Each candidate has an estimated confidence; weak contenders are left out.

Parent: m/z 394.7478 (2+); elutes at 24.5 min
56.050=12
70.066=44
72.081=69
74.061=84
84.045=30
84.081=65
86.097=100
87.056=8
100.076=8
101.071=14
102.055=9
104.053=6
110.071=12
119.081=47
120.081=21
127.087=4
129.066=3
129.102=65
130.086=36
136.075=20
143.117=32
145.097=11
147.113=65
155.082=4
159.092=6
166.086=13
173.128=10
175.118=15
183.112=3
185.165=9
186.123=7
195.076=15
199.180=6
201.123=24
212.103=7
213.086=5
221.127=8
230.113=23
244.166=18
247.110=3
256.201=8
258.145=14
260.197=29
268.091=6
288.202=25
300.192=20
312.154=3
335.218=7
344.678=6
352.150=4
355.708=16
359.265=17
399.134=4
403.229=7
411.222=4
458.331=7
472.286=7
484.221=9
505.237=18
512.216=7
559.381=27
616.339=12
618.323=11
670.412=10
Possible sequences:
- TQTVVLK	99%
Modifications: none | Theoretical neutral mass: 787.4804 Da | Mass error: +0.9 ppm | Matched intensity: 56% | Bond coverage: 5 of 6 | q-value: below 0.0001 | Measured neutral mass: 787.481 Da
Annotation:
72.081,immonium V
74.061,a1
84.045,immonium Q-NH3
84.081,immonium K-NH3
86.097,immonium L/I
101.071,immonium Q
129.102,y1-H2O
130.086,y1-NH3
147.113,y1
212.103,b2-H2O
213.086,b2-NH3
230.113,b2
260.197,y2
300.192,TVV internal
335.218,y6-H2O 2+
359.265,y3
458.331,y4
559.381,y5
670.412,y6-NH3

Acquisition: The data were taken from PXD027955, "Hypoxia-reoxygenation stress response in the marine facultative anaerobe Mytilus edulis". Species: Mytilus edulis. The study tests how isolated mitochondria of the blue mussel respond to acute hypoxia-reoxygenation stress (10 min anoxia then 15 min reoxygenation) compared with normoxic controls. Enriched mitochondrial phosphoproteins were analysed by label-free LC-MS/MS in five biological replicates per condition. Experimental condition: material: digestive gland mitochondria; extract: phosphoprotein enrichment; treatment: normoxic control. Proteins were proteolysed with trypsin. Instrument = Q Exactive.